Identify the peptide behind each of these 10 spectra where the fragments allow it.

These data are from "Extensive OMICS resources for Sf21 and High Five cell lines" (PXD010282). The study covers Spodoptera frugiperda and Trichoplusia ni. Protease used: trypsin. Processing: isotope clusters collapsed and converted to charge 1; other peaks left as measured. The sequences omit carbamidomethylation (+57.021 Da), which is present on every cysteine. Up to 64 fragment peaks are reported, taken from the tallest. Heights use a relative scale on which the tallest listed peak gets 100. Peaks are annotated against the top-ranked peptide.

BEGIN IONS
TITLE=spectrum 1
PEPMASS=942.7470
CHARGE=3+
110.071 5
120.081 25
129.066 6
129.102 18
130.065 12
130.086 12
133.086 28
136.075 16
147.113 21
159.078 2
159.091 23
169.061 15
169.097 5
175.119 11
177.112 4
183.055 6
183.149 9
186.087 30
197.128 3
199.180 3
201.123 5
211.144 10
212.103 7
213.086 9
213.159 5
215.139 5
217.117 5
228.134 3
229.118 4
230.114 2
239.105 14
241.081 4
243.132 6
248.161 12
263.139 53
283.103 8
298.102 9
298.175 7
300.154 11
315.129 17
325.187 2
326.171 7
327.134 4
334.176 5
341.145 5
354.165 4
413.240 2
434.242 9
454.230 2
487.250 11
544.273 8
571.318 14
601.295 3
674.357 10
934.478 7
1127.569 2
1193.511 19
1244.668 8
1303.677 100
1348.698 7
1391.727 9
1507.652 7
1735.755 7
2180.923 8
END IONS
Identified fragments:
120.081 Imm-F
129.102 y1-18
130.086 y1-17
136.075 Imm-Y
147.113 y1
159.091 Imm-W
169.061 b2-17
186.087 b2
248.161 y2
298.102 b3-17
298.175 int(PLS)
315.129 b3
434.242 y3
1193.511 b11
1507.652 b13
1735.755 b15
2180.923 y17
Top hit: GQELAFPLSPDWQIDYESYDWTK with a calcium ion in place of two protons (+37.947 Da) (unlocalised) (toss-up, 40%)

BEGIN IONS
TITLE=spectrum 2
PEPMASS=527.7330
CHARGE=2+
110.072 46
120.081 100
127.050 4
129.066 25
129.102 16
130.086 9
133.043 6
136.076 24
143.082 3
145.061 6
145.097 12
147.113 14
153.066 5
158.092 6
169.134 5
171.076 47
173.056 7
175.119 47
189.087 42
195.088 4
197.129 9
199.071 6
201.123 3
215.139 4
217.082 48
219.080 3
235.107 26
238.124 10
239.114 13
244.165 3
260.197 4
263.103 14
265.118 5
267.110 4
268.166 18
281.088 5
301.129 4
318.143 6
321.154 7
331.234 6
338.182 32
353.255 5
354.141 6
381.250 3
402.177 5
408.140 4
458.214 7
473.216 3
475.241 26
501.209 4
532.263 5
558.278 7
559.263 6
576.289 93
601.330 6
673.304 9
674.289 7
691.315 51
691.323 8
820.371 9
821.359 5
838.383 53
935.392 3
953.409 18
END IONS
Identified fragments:
110.072 Imm-H
120.081 Imm-F
136.076 Imm-Y
158.092 y1-17
175.119 y1
189.087 a2
199.071 b2-18
217.082 b2
235.107 int(DF-28)
239.114 int(TH)
263.103 int(DF)
301.129 int(HY)
321.154 y2-17
338.182 y2
354.141 int(DTH)
402.177 int(THY)
458.214 y3-17
475.241 y3
501.209 int(FDTH)
558.278 y4-18
559.263 y4-17
576.289 y4
673.304 y5-18
674.289 y5-17
691.315 y5
820.371 y6-18
821.359 y6-17
838.383 y6
935.392 y7-18
953.409 y7
Top hit: TDFDTHYR (near certain, 99%)
Chemical formula: C46H63N13O16 | Bonds covered: 7 of 7

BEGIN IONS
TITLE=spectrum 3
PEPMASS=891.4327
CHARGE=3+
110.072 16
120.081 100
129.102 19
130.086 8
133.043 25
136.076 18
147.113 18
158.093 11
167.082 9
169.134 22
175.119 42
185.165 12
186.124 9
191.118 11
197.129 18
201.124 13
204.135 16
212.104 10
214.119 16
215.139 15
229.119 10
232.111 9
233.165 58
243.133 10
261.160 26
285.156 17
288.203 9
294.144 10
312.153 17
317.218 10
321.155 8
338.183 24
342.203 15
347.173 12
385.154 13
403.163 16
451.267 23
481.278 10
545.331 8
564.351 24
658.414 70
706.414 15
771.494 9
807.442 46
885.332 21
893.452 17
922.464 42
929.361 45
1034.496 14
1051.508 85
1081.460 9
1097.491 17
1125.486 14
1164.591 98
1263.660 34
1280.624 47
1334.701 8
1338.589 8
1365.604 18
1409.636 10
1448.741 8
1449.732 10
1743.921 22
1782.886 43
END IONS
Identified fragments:
136.076 Imm-Y
158.093 y1-17
169.134 int(PV-28)
175.119 y1
186.124 int(VN-28)
197.129 int(PV)
212.104 b3-18
214.119 int(VN)
215.139 int(IE-28)
243.133 int(IE)
285.156 int(VNA)
321.155 y2-17
338.183 y2
342.203 int(VIE)
451.267 y3
481.278 int(PVVNA)
564.351 y4
807.442 y6
922.464 y7
929.361 b9
1051.508 y8
1097.491 a11
1125.486 b11
1164.591 y9
1263.660 y10
1334.701 y11
1338.589 b13
1409.636 b14
1448.741 y12
1743.921 y15
Top hit: ASATALM[+15.9949]DQPVVNAVIEDNEIIYR, carrying an aluminium ion in place of three protons (+23.958 Da) at an undetermined site (very likely, 90%)

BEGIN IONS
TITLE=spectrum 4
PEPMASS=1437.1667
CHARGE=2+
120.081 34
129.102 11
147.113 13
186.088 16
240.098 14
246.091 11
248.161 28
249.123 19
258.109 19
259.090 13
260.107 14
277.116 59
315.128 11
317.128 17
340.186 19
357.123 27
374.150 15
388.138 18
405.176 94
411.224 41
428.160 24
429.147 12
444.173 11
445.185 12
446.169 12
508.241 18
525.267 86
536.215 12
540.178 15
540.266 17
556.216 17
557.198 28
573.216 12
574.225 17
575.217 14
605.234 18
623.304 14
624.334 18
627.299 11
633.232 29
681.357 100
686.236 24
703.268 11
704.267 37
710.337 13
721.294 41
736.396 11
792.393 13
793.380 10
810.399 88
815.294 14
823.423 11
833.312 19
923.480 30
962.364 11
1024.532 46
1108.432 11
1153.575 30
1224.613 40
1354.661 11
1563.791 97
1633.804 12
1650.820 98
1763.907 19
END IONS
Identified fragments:
120.081 Imm-F
129.102 y1-18
147.113 y1
186.088 int(NA)
240.098 int(EQ-18)
246.091 int(MN)
248.161 y2
249.123 a2
258.109 int(EQ)
259.090 int(EE)
260.107 int(QM)
277.116 b2
315.128 int(NAE)
317.128 int(MNA)
340.186 int(PLE)
374.150 int(QMN)
388.138 int(EEE)
405.176 b3
411.224 y3
444.173 int(NAEE)
445.185 int(QMNA)
446.169 int(MNAE)
508.241 y4-17
525.267 y4
536.215 b4
540.266 int(PLEAE)
624.334 y5
633.232 b5-17
681.357 y6
704.267 b6-17
721.294 b6
792.393 y7-18
793.380 y7-17
810.399 y7
833.312 b7-17
923.480 y8
962.364 b8-17
1024.532 y9
1108.432 b9
1153.575 y10
1224.613 y11
1563.791 y14
1633.804 y15-17
1650.820 y15
1763.907 y16
Top hit: FEQMNAEEEISPLEAETIEGVNYTK with an M+2 precursor (near certain, 99%)
Chemical formula: C124H191N29O47S | Bonds covered: 18 of 24

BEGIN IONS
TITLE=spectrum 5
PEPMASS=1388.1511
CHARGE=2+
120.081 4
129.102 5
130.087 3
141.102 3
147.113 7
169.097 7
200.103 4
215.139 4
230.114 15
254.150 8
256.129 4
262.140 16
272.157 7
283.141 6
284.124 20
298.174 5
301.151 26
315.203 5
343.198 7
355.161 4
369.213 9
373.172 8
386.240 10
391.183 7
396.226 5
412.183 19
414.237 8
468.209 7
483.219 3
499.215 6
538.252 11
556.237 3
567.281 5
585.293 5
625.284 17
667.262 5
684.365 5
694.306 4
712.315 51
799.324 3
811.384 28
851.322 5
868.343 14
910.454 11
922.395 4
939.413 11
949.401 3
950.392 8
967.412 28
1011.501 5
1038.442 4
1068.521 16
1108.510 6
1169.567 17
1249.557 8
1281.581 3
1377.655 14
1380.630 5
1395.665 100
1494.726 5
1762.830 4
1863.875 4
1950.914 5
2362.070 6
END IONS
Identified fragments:
120.081 Imm-F
129.102 y1-18
130.087 y1-17
141.102 int(AP-28)
147.113 y1
169.097 int(AP)
200.103 int(GAA)
215.139 b2
230.114 int(TGA)
254.150 b3-18
262.140 y2
272.157 b3
284.124 int(PAD)
301.151 int(TGAA)
315.203 a4
343.198 b4
355.161 int(APAD)
373.172 y3-18
386.240 a5
391.183 y3
396.226 b5-18
412.183 int(PADQ)
414.237 b5
499.215 int(PADQS)
538.252 y4
625.284 y5
694.306 y6-18
712.315 y6
811.384 y7
910.454 y8
1011.501 y9
1068.521 y10
1169.567 y11
1281.581 b14
1377.655 y13-18
1380.630 b15
1395.665 y13
1494.726 y14
1762.830 y17
1863.875 y18
2362.070 y23
Top hit: LTGAAPADQSTN[-17.0265]GNVPETGTVVSSFEDK (long shot, 35%) / LTGAAPADQSTNGN[-17.0265]VPETGTVVSSFEDK (long shot, 35%)
Localization is not certain.

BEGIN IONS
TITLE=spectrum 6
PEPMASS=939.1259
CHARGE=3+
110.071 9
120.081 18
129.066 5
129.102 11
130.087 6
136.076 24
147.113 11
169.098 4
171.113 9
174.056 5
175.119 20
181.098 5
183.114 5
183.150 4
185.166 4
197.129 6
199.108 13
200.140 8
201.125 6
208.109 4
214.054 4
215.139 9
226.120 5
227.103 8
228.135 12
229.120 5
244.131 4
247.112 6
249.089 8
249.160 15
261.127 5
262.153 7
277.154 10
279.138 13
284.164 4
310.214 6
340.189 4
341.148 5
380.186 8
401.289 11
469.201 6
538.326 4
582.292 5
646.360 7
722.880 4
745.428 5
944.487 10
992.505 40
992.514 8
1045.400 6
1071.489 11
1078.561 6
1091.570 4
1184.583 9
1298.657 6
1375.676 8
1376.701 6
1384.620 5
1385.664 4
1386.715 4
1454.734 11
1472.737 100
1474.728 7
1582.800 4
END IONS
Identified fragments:
110.071 Imm-H
120.081 Imm-F
129.102 y1-18
130.087 y1-17
136.076 Imm-Y
147.113 y1
992.505 y8
1045.400 b7
1091.570 y9
Top hit: EW[+31.9898]YSYHFPELINIVPENQLYTK (long shot, 35%)

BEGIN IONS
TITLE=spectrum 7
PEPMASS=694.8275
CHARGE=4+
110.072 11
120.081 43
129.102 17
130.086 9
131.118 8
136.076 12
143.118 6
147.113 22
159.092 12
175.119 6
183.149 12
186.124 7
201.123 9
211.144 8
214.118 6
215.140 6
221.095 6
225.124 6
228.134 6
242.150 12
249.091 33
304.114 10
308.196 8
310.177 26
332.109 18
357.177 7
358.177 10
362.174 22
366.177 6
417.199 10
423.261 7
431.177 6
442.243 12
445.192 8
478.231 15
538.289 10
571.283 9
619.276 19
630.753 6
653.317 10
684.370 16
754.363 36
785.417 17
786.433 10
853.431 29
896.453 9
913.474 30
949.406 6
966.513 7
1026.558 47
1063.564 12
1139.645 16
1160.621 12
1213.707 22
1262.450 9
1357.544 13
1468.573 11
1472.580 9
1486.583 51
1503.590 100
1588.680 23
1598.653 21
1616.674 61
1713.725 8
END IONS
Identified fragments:
129.102 y1-18
130.086 y1-17
136.076 Imm-Y
147.113 y1
183.149 int(LP-28)
201.123 int(VT)
211.144 int(LP)
225.124 b2-17
242.150 b2
308.196 int(LPP)
310.177 y2
332.109 int(TDD)
357.177 b3
423.261 y3
431.177 int(VTDD)
445.192 int(TDDI)
538.289 y4
653.317 y5
754.363 y6
853.431 y7
966.513 y8
1063.564 y9
1160.621 y10
1503.590 b13
1588.680 a14
1598.653 b14-18
1616.674 b14
1713.725 b15
Top hit: LQDLDQEPAPDQDLPPLVTDDIYK plus a calcium ion in place of two protons (+37.947 Da), site not determined (very likely, 90%)

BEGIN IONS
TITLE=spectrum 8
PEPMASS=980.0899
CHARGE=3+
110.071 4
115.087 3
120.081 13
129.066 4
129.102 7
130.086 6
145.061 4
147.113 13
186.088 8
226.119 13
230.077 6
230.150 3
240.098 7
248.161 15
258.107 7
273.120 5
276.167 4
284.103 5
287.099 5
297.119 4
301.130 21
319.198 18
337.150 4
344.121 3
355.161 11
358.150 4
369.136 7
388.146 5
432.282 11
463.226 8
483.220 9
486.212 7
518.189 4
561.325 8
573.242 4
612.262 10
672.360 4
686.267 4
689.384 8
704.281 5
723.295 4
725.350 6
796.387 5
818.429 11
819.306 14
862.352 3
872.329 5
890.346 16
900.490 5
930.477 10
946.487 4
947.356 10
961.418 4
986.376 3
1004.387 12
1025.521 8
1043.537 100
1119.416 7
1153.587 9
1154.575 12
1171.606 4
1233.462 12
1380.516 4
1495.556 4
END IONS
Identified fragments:
110.071 Imm-H
120.081 Imm-F
129.066 int(AG)
129.102 y1-18
130.086 y1-17
145.061 int(SG)
147.113 y1
186.088 int(GQ)
226.119 int(QP)
230.077 int(N[+0.9840]N)
230.150 y2-18
240.098 int(QE-18)
248.161 y2
258.107 int(QE)
273.120 int(GQS)
287.099 int(GN[+0.9840]N)
301.130 b2
319.198 y3
337.150 int(PQE-18)
344.121 int(GGN[+0.9840]N)
355.161 int(PQE)
358.150 b3
388.146 int(DSGQ)
432.282 y4
483.220 int(QPQE)
486.212 b4
561.325 y5
573.242 b5
612.262 int(PQEQE)
672.360 y6-17
686.267 b6-18
689.384 y6
704.281 b6
725.350 int(PQEQEL)
818.429 y7
819.306 b7
862.352 a8
872.329 b8-18
890.346 b8
946.487 y8
986.376 b10-18
1004.387 b10
1025.521 y9-18
1043.537 y9
1119.416 b11
1153.587 y10-18
1154.575 y10-17
1171.606 y10
1233.462 b12
1380.516 b13
1495.556 b14
Top hit: YHGQSMDAGGN[+0.9840]NFDSGQQPQEQELATK (very likely, 90%) / YHGQSMDAGGNN[+0.9840]FDSGQQPQEQELATK (long shot, 5%)
Localization is not certain.
Chemical formula: C121H180N36O48S | Bonds covered: 22 of 26

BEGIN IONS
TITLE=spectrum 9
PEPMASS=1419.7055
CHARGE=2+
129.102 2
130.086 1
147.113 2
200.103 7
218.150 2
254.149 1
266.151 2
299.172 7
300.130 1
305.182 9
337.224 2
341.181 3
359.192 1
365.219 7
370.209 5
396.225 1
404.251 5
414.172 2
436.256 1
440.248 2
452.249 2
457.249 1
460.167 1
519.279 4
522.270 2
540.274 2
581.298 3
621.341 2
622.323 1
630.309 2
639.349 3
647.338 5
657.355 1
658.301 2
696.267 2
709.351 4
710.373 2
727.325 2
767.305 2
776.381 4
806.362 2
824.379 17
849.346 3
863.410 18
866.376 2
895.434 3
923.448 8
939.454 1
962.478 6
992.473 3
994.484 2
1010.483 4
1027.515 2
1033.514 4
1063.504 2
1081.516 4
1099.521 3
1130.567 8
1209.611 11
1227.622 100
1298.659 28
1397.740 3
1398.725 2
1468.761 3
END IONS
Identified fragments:
129.102 y1-18
130.086 y1-17
147.113 y1
200.103 b2
218.150 y2
266.151 int(APP)
299.172 b3
300.130 int(ANN)
305.182 y3
359.192 int(VAST)
365.219 int(VAPP)
370.209 b4
404.251 y4
414.172 int(NNAN)
452.249 int(PPAVS)
460.167 int(SEQD)
519.279 y5
540.274 b6-18
630.309 y6-17
639.349 b7-18
647.338 y6
657.355 b7
776.381 y7
863.410 y8
939.454 b10-17
962.478 y9
1010.483 b11-17
1027.515 b11
1033.514 y10
1130.567 y11
1209.611 y12-18
1227.622 y12
1298.659 y13
1397.740 y14
1468.761 y15
Top hit: AQVASTVANNANNNAVAPPAVSEQDVSAK with an M+1 precursor (near certain, 98%)
Chemical formula: C117H193N37O45 | Bonds covered: 20 of 28

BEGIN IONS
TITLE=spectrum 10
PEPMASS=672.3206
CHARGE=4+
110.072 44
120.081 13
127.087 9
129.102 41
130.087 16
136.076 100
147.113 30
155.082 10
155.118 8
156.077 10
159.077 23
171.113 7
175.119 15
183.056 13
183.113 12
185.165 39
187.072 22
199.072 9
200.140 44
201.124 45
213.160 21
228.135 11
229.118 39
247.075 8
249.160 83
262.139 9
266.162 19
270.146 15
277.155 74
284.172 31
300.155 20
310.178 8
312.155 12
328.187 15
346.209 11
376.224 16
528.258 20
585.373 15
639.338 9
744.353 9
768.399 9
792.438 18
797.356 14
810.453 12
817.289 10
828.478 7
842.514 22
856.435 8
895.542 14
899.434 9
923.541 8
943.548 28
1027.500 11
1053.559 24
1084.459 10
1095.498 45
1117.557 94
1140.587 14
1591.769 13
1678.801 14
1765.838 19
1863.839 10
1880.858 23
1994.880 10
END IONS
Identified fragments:
110.072 Imm-H
129.102 y1-18
130.087 y1-17
136.076 Imm-Y
147.113 y1
159.077 int(DA-28)
185.165 int(LV-28)
187.072 int(DA)
200.140 int(NI-28)
201.124 int(LD-28)
213.160 int(LV)
228.135 int(NI)
229.118 int(LD)
247.075 int(MD)
249.160 a2
266.162 y2-18
277.155 b2
284.172 y2
300.155 int(LDA)
328.187 int(VLD)
376.224 b3
768.399 y6
899.434 y7
1027.500 y8
1095.498 b10
1140.587 y9
1591.769 y13
1678.801 y14
1765.838 y15
1863.839 y16-17
1880.858 y16
1994.880 y17-17
Top hit: YLVLDAMDSSGEQHLQMEQNIHK (near certain, 99%)
Chemical formula: C114H180N32O39S2 | Bonds covered: 12 of 22